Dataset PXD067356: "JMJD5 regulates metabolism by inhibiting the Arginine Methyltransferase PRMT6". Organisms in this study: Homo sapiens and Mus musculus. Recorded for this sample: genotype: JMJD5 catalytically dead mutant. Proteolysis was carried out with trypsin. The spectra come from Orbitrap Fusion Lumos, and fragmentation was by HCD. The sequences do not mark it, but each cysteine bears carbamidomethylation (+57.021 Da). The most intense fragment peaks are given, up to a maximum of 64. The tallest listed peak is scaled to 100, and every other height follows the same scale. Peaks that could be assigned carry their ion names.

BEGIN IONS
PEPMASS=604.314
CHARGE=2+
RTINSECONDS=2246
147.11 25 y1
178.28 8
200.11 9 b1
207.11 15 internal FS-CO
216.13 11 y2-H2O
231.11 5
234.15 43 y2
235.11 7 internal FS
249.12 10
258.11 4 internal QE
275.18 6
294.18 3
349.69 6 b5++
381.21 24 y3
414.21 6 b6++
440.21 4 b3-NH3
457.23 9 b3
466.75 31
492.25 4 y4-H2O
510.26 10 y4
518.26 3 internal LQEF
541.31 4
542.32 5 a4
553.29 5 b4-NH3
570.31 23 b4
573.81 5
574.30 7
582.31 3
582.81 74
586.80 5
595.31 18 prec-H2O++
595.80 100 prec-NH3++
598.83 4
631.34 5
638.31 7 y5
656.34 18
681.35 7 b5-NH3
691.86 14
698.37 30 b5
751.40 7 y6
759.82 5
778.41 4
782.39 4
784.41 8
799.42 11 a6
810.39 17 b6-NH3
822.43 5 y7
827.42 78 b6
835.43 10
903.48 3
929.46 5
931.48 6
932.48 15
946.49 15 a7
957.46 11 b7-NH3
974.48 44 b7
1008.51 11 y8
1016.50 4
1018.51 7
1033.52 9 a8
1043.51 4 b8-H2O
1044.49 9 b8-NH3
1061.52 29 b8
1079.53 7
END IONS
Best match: (carb)-RWALQEFSK (0.90)
Monoisotopic mass: 1206.6146 Da | Backbone bonds with an ion: 8 of 8 | Stretches of unproven order: none